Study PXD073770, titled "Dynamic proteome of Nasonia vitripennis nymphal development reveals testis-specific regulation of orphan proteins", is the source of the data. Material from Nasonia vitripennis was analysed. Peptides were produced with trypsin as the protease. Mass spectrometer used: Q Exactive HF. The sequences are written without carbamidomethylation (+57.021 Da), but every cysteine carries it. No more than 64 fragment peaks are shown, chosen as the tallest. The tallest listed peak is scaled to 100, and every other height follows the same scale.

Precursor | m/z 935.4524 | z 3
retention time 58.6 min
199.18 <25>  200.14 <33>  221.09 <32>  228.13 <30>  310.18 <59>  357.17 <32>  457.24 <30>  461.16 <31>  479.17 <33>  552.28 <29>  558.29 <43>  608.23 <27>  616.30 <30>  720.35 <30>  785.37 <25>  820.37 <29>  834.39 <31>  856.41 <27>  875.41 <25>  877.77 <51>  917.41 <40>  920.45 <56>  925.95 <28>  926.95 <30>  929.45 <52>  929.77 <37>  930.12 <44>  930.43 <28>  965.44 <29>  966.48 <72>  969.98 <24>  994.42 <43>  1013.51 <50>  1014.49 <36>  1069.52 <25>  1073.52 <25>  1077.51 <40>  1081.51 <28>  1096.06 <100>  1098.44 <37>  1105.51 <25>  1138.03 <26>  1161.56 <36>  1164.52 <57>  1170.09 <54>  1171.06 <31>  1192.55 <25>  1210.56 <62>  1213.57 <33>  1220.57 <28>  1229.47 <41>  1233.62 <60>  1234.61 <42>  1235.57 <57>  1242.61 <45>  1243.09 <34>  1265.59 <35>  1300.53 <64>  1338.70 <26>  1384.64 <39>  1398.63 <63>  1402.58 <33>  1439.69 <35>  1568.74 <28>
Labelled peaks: 966.48 y8 | 1081.51 y9 | 1210.56 y10 | 1439.69 y12 | 720.35 y12++ | 1568.74 y13 | 920.45 y16++ | 969.98 y17++ | 1013.51 y18++ | 1077.51 y19++ | 1170.09 y21++ | 1213.57 y22++ | 221.09 b2 | 965.44 b10 | 1192.55 y10-H2O | 1161.56 y21-NH3++ | 929.45 precursor-H2O+++ | 929.77 precursor-NH3+++
Putative peptide: YGTGSGQQSVTAVETKEDGNSYWLVK (90%)
PTMs: none
Theoretical neutral mass: 2803.3301 Da
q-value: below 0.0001
Source protein: MIR domain-containing protein (100119531, A0A7M7G277)
Protein positions: 57-82
Residues the ladder does not order: Y1-G2, T3-G4, G6-Q7, T11-V13, T15-K16, G19-K26